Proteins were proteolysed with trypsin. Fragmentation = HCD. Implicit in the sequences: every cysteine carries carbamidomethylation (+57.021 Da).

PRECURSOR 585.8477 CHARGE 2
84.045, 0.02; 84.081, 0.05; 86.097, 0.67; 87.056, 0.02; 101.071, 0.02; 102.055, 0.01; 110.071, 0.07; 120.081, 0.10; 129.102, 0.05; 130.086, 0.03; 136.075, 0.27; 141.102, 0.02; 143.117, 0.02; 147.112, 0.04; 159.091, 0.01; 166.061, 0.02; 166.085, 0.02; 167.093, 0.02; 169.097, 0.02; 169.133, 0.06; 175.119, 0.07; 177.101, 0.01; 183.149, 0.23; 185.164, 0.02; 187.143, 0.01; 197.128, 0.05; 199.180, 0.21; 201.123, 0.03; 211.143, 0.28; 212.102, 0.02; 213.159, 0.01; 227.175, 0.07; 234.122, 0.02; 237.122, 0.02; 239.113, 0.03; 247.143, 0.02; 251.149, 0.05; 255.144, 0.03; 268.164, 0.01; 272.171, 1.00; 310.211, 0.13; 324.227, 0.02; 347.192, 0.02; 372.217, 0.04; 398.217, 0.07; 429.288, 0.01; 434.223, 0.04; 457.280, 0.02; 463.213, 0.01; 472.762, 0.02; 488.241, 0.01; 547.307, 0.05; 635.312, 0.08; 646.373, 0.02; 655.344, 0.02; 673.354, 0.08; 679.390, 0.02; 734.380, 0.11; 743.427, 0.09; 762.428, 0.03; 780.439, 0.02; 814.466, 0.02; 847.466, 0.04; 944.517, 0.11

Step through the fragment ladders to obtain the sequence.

Converting the precursor at m/z 585.8477 (2+) to neutral mass gives 1169.681 Da.

The y series goes from the C-terminus, and its starting value is water plus a proton (19.018):
y1 175.119: +156.101 = R
y2 272.171: +97.052 = P
y4 488.241: +216.070 = maybe D + T, or E + S; order not shown
y5 635.312: +147.071 = F
y6 734.380: +99.068 = V
y7 847.466: +113.086 = L/I
y8 944.517: +97.051 = P
From the last y ion to the whole peptide (MH+): 226.17 = possibly L/I + L/I

b ladder from the N-terminus, baseline proton = 1.007:
b2 227.175: +226.168 = possibly L/I + L/I
b3 324.227: +97.052 = P

Combined: (226.168 Da)PLVF(216.070 Da)PR. These steps give only the mass of each gap. Mass does not tell L from I, so L stands for either.

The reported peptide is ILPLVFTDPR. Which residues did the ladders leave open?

The gap of 226.168 is IL, calculated 226.168.
The gap of 216.070 is TD, calculated 216.075.
Total: 1169.681 Da calculated, 1169.681 Da from the precursor.

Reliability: 99%
Peak assignments:
  175.119 y1
  272.171 y2
  488.241 y4
  635.312 y5
  734.380 y6
  847.466 y7
  944.517 y8
  472.762 y8 2+
  227.175 b2
  324.227 b3
  255.144 y2-NH3
  199.180 a2
  183.149 internal LP-CO
  185.164 internal LV-CO
  211.143 internal LP
  213.159 internal LV
  247.143 internal VF
  310.211 internal PLV
  457.280 internal PLVF
  673.354 internal PLVFTD
  86.097 L/I immonium
  120.081 F immonium